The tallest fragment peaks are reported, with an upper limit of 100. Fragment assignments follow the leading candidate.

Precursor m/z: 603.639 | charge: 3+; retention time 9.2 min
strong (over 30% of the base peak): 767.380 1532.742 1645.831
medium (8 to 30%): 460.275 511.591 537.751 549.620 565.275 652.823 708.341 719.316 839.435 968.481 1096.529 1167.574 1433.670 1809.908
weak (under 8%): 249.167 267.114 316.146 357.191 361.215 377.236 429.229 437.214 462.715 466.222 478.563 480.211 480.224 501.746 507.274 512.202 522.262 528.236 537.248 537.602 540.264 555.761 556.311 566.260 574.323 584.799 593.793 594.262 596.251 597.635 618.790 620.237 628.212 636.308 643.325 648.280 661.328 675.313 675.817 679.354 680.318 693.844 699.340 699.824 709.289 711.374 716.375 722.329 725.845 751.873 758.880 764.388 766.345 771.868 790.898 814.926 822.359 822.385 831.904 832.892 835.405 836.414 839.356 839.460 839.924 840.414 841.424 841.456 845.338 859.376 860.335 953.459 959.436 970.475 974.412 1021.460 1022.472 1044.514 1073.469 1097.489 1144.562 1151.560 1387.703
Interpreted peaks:
- 361.215: y3 +VDK
- 460.275: y4 +V
- 574.323: y5 +N
- 711.374: y6 +H
- 839.435: y8 +AG
- 968.481: y9 +E
- 1096.529: y10 +Q
- 1167.574: y11 +A
- 652.823: y12(2+) +H
- 1433.670: y13 +E
- 478.563: y13(3+)
- 1532.742: y14 +V
- 511.591: y14(3+)
- 1645.831: y15 +L
- 357.191: b6(2+)
- 841.424: b7 +Q
- 970.475: b8 +E
- 675.313: b12(2+)
- 831.904: b15(2+) +VVD
- 556.311: y5-18
- 540.264: y10-17(2+)
- 708.341: y13-18(2+)
- 597.635: prec-18(3+)
- 437.214: int. VEHA
- 675.817: b12(2+) iso1
First choice: YLVEHAQEAGHNVVDK, probability 99%
Modifications: none
Formula: C79H121N23O26
Calculated monoisotopic mass: 1807.8853 Da

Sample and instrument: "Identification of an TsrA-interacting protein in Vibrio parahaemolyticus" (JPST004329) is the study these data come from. The study asks how the small protein TsrA represses the type III secretion system 2 regulator VtrB in Vibrio parahaemolyticus. His-tagged TsrA on Ni-NTA beads was incubated with bacterial lysate, and a co-purifying band of about 17 kDa was cut from an SDS-PAGE gel and identified by LC-MS/MS. Recorded for this sample: organism: Vibrio parahaemolyticus; strain: RIMD2210633. The protease used was trypsin.